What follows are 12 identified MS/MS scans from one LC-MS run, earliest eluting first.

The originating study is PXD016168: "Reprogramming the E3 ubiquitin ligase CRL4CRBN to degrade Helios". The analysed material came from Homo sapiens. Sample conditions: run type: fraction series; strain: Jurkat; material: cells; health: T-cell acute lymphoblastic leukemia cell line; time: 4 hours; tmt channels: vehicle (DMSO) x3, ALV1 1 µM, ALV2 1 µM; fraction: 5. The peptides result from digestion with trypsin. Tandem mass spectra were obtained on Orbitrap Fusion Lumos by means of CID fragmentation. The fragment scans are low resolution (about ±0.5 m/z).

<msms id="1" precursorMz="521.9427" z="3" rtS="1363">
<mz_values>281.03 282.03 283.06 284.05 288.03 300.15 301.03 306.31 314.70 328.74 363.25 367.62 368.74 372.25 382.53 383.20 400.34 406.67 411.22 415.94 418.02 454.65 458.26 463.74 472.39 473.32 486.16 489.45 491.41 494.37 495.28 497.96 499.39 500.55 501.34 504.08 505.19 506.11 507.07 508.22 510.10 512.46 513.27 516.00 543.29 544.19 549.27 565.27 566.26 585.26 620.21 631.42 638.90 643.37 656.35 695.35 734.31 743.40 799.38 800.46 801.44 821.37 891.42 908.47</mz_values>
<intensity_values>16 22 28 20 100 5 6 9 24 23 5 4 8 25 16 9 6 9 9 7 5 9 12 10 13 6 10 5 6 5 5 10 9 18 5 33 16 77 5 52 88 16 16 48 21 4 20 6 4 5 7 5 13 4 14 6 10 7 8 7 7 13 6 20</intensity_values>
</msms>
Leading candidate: [+229.1629]-AQNISSNANM[+15.9949]LR
Confidence in the match: near certain, 99%
Bond coverage: 9 of 11 | From protein: Cytoskeleton-associated protein 5 (CKAP5, Q14008) | Position in protein: 1442-1453 | Order taken from the database: A1-N3
Annotation: 288.03: y2, 367.62: y6++, 406.67: b6-H2O++, 411.22: y7++ or b2-H2O, 454.65: y8++, 463.74: b7-H2O++, 499.39: b8-H2O++, 508.22: b8++, 516.00: precursor-H2O+++, 543.29: b3, 544.19: b3 iso1, 549.27: y4, 565.27: b9++, 620.21: y5, 638.90: b10++, 656.35: b4, 695.35: b11++, 734.31: y6, 743.40: b5, 821.37: y7, 891.42: y8-NH3, 908.47: y8

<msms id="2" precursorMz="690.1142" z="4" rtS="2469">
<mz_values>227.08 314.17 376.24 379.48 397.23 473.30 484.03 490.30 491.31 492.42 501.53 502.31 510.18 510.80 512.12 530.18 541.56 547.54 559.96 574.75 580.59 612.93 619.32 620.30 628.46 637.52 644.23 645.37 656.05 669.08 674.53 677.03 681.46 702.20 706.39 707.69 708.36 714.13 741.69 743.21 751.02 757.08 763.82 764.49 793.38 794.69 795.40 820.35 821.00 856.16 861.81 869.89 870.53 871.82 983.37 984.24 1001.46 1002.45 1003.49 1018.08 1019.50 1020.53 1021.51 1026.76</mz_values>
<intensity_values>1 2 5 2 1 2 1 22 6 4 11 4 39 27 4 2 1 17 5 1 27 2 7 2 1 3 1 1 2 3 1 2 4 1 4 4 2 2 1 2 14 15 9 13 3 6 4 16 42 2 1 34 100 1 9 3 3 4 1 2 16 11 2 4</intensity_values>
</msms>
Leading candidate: [+229.1629]-NDHLTSTTSSPGVIVPESSENK[+229.1629]
Confidence in the match: very likely, 90%
Bond coverage: 9 of 21 | From protein: Geminin (GMNN, O75496) | Position in protein: 55-76 | Order taken from the database: N1-S10, P11-V13, P16-E17
Annotation: 376.24: y1, 490.30: y2, 491.31: y2 iso1, 510.18: y7++, 559.96: y8++, 619.32: y3, 620.30: y3 iso1, 637.52: b10++, 706.39: y4, 763.82: b13++, 820.35: b14++, 869.89: b15++, 983.37: b17++, 1001.46: y7-H2O, 1002.45: y7-NH3, 1003.49: y7-NH3 iso1, 1019.50: y7, 1020.53: y7 iso1, 1026.76: b18++

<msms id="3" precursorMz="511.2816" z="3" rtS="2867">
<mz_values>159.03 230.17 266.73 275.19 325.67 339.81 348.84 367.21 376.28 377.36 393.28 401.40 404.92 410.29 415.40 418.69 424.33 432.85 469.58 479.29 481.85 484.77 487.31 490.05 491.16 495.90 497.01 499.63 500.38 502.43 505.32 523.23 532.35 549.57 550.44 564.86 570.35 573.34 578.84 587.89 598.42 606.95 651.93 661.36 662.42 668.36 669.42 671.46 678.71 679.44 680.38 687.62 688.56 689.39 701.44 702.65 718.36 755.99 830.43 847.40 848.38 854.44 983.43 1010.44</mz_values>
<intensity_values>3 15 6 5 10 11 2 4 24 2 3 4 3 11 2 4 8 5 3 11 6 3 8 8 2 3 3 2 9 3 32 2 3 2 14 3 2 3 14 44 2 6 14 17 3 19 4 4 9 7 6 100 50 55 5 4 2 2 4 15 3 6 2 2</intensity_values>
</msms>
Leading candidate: [+229.1629]-YREWYEK[+229.1629]
Confidence in the match: near certain, 99%
Bond coverage: 6 of 6 | From protein: E3 ubiquitin-protein ligase RBBP6 (RBBP6, Q7Z6E9) | Position in protein: 834-840 | Order taken from the database: none
Annotation: 159.03: immonium W, 275.19: b2++, 339.81: b3++, 376.28: y1, 377.36: y1 iso1, 393.28: b1, 432.85: b4++, 487.31: y2-H2O, 505.32: y2, 532.35: b2-NH3, 578.84: b6++, 661.36: b3-NH3, 662.42: b3-NH3 iso1, 668.36: y3, 669.42: y3 iso1, 847.40: b4-NH3, 848.38: b4-NH3 iso1, 854.44: y4, 983.43: y5, 1010.44: b5-NH3

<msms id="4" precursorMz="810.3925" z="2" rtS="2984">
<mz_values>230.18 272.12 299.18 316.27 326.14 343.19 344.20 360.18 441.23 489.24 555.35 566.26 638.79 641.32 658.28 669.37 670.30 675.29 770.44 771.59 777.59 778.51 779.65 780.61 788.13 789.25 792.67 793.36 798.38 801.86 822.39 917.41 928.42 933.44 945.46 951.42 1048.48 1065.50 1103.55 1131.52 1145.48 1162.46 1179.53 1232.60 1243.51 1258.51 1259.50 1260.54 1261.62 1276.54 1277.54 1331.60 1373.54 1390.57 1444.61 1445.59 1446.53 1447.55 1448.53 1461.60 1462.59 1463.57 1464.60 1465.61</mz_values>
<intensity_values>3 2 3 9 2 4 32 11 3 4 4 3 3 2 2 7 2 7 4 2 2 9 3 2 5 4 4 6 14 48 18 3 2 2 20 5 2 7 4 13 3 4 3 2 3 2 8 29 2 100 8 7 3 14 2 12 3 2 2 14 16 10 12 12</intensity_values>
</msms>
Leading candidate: [+229.1629]-NPNNEFWEANR
Confidence in the match: near certain, 99%
Bond coverage: 10 of 10 | Order taken from the database: none
Annotation: 272.12: y2-NH3, 316.27: a1, 343.19: y3-NH3, 344.20: b1, 360.18: y3, 441.23: b2, 489.24: y4, 555.35: b3, 638.79: y10++, 641.32: a4, 658.28: y5-NH3, 669.37: b4, 670.30: b4 iso1, 675.29: y5, 770.44: a5, 798.38: b5, 801.86: precursor-H2O++, 822.39: y6, 917.41: a6, 928.42: b6-NH3, 933.44: y7-H2O, 945.46: b6, 951.42: y7, 1065.50: y8, 1103.55: a7, 1131.52: b7, 1162.46: y9-NH3, 1179.53: y9, 1243.51: b8-NH3, 1258.51: y10-H2O, 1259.50: y10-NH3, 1260.54: b8, 1261.62: b8 iso1, 1276.54: y10, 1277.54: y10 iso1, 1331.60: b9, 1445.59: b10, 1446.53: b10 iso1

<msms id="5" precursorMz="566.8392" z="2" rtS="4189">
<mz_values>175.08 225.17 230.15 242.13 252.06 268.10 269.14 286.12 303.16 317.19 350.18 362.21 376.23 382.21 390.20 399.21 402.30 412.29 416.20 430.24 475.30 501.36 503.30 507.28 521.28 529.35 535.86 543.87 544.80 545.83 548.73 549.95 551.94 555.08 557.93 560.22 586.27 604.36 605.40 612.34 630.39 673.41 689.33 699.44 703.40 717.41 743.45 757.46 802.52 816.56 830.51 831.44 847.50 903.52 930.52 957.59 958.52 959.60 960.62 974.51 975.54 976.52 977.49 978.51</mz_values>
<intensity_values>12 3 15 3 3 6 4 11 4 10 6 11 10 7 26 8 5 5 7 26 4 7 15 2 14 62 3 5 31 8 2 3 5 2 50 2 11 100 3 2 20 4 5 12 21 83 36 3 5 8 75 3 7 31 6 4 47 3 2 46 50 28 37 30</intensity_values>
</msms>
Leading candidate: [+229.1629]-C[+57.0215]LTLLQR
Confidence in the match: near certain, 99%
Bond coverage: 6 of 6 | From protein: HAUS augmin-like complex subunit 4 (HAUS4, Q9H6D7) | Position in protein: 241-247 | Order taken from the database: none
Annotation: 175.08: y1, 286.12: y2-NH3, 303.16: y2, 362.21: a1, 390.20: b1, 399.21: y3-NH3, 416.20: y3, 475.30: a2, 503.30: b2, 529.35: y4, 557.93: precursor-H2O++, 586.27: b3-H2O, 604.36: b3, 605.40: b3 iso1, 612.34: y5-H2O, 630.39: y5, 699.44: b4-H2O, 717.41: b4, 743.45: y6, 802.52: a5, 830.51: b5, 831.44: b5 iso1, 930.52: a6, 958.52: b6, 959.60: b6 iso1

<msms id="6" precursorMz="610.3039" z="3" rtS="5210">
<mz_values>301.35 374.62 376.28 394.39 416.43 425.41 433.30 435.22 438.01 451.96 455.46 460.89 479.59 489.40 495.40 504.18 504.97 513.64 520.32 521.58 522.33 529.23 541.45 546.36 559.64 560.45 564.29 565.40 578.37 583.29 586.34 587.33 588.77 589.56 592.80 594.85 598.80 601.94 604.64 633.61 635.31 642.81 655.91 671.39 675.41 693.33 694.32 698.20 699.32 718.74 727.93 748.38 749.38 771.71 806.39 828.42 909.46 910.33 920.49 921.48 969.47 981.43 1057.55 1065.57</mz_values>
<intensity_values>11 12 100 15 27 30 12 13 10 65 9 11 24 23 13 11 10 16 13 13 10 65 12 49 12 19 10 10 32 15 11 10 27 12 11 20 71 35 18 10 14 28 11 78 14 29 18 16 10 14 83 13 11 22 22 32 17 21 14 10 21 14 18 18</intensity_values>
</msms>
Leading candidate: [+229.1629]-M[+15.9949]GSNLTASEEEFLR
Confidence in the match: near certain, 99%
Bond coverage: 7 of 13 | From protein: Beta-catenin-interacting protein 1 (CTNNBIP1, Q9NSA3) | Position in protein: 29-42 | Order taken from the database: M1-N4, S8-E9, F12-R14
Annotation: 425.41: b6++, 435.22: y3, 451.96: b7-H2O++, 455.46: y7++, 460.89: b7++, 541.45: y9++, 564.29: y4, 604.64: precursor-H2O+++, 633.61: b10++, 635.31: b4, 693.33: y5, 698.20: y12++ or b11++, 748.38: b5, 909.46: y7, 920.49: b7, 921.48: b7 iso1

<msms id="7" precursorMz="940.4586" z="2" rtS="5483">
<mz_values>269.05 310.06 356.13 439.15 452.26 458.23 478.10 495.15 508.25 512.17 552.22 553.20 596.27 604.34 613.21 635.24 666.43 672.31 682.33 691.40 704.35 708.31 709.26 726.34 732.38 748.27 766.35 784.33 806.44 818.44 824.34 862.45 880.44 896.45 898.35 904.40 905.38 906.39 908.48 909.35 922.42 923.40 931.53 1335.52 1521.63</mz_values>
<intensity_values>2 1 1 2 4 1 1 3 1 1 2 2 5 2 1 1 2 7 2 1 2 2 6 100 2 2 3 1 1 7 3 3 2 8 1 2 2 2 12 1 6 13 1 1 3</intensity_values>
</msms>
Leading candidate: [+229.1629]-GEELC[+57.0215]GVMTISDSPR
Confidence in the match: very likely, 90%
Bond coverage: 2 of 14 | From protein: Caspase-8 (CASP8, Q14790) | Position in protein: 199-213 | Order taken from the database: G1-C5, G6-D12, S13-R15
Annotation: 818.44: b5, 1521.63: b12

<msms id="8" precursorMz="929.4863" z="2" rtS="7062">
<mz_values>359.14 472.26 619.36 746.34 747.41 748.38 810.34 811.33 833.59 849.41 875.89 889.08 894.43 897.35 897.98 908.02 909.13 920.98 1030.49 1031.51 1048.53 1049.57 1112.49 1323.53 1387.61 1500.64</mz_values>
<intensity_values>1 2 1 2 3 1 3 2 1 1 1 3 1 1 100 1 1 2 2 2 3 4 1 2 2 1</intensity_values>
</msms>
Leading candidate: [+229.1629]-EIFQTTVPYM[+15.9949]VER
Confidence in the match: very likely, 90%
Bond coverage: 5 of 12 | From protein: Transformation/transcription domain-associated protein (TRRAP, Q9Y4A5) | Position in protein: 649-661 | Order taken from the database: T5-V7, P8-R13
Annotation: 359.14: b1, 472.26: b2, 619.36: b3, 747.41: b4, 748.38: b4 iso1, 810.34: y6, 1030.49: b7-H2O, 1031.51: b7-NH3, 1048.53: b7

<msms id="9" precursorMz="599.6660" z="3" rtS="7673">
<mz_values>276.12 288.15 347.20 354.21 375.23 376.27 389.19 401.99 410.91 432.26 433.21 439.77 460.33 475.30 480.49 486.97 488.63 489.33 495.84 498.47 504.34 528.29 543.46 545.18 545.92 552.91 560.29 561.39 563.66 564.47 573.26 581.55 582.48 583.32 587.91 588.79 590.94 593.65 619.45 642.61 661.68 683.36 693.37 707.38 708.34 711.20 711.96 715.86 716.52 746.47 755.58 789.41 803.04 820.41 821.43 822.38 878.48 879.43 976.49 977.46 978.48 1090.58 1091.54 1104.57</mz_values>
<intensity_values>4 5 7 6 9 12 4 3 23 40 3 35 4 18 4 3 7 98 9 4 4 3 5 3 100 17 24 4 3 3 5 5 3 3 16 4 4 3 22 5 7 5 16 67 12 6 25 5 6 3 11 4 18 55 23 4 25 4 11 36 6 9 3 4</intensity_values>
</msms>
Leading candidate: [+229.1629]-TNTFQGVIFQGSIR
Confidence in the match: near certain, 99%
Bond coverage: 9 of 13 | From protein: Uncharacterized protein KIAA0930 (KIAA0930, Q6ICG6) | Position in protein: 195-208 | Order taken from the database: T1-F4, I13-R14
Annotation: 288.15: y2, 354.21: y6++, 375.23: y3, 410.91: y7++, 432.26: y4, 433.21: y4 iso1, 439.77: b6++, 460.33: y8++, 528.29: b3-H2O, 545.92: b8++, 552.91: y10++, 560.29: y5, 561.39: y5 iso1, 619.45: b9++, 683.36: b10++, 693.37: b4, 707.38: y6, 708.34: y6 iso1, 711.96: b11++, 755.58: b12++, 803.04: b13-H2O++, 820.41: y7, 878.48: b6, 879.43: b6 iso1, 976.49: y9, 977.46: b7, 978.48: b7 iso1, 1090.58: b8, 1091.54: b8 iso1, 1104.57: y10

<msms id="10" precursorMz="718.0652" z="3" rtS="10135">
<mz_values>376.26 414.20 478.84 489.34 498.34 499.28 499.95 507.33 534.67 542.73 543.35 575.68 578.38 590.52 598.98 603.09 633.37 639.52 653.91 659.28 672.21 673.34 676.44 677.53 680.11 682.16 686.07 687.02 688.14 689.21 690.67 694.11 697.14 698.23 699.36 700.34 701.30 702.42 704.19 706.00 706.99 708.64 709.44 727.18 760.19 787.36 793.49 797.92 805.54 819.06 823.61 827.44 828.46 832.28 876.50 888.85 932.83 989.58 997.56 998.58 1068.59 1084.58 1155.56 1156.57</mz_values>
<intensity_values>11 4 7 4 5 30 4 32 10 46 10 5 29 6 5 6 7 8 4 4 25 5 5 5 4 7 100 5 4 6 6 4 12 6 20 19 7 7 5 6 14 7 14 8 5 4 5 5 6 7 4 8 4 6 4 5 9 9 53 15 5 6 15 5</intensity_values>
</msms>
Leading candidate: [+229.1629]-LNELQEGAAPLEQEIIR
Confidence in the match: very likely, 90%
Bond coverage: 9 of 16 | From protein: Zinc finger protein 862 (ZNF862, O60290) | Position in protein: 764-780 | Order taken from the database: L1-L4, P10-L11, E12-I15
Annotation: 499.28: y8++, 507.33: b7++, 534.67: y9++, 542.73: b8++, 578.38: b9++, 598.98: y11++, 699.36: b4, 727.18: y13++, 787.36: y6, 827.44: b5, 828.46: b5 iso1, 932.83: b15++, 989.58: b16++, 997.56: y8, 998.58: y8 iso1, 1068.59: y9, 1084.58: b8, 1155.56: b9, 1156.57: b9 iso1

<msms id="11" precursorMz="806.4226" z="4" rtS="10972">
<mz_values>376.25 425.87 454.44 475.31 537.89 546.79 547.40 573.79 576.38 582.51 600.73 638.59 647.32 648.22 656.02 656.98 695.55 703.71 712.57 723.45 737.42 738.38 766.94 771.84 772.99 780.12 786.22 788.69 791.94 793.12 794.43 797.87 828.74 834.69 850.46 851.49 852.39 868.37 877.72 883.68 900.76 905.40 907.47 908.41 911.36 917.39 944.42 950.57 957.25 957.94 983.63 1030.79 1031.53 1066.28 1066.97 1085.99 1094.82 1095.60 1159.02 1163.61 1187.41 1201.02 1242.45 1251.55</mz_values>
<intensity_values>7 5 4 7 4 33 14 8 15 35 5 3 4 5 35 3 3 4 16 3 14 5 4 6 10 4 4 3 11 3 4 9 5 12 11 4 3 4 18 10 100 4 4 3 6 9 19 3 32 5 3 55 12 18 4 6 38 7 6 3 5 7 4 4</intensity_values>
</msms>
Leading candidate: [+229.1629]-TYATALGQGAFLPAELSLQHPETQIHAE
Confidence in the match: very likely, 90%
Bond coverage: 9 of 27 | From protein: Rho GTPase-activating protein 32 (ARHGAP32, A7KAX9) | Position in protein: 2060-2087 | Order taken from the database: T1-A5, P13-L16, S17-E28
Annotation: 546.79: b9++, 547.40: b3-H2O, 582.51: b10++, 656.02: b11++, 712.57: b12++, 737.42: b5, 738.38: b5 iso1, 772.99: y21+++, 791.94: y22+++, 850.46: b6, 851.49: b6 iso1, 900.76: y16++, 917.39: b16++, 957.25: y17++, 1030.79: y18++, 1066.28: y19++, 1094.82: y20++, 1163.61: b10

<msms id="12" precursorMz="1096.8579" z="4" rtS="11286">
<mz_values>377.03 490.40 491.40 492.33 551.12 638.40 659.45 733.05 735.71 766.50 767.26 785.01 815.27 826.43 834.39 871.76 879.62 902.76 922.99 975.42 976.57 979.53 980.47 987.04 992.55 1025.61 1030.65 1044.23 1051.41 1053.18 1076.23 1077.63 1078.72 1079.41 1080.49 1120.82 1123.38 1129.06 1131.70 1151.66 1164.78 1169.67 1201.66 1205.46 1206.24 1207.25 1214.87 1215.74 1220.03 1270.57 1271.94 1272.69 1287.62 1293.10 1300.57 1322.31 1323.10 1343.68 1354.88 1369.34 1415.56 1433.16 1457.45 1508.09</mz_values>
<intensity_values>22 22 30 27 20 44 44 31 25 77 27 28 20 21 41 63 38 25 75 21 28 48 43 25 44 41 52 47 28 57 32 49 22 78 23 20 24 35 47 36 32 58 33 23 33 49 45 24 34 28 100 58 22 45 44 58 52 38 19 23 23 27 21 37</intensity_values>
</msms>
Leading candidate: [+229.1629]-NTTLGNSLQESLDELIQSQQITPQLALQVLLQFDK[+229.1629]
Confidence in the match: very likely, 90%
Bond coverage: 10 of 34 | From protein: Transcription initiation factor IIA subunit 2 (GTF2A2, P52657) | Position in protein: 8-42 | Order taken from the database: N1-L4, G5-L8, Q9-E10, S11-I21, P23-V29, D34-K35
Annotation: 491.40: y2, 638.40: y3, 659.45: b4, 766.50: y4, 871.76: y13++, 879.62: y5, 992.55: y6, 1030.65: b8, 1205.46: y19-H2O++, 1271.94: b21++, 1287.62: b10, 1322.31: b22++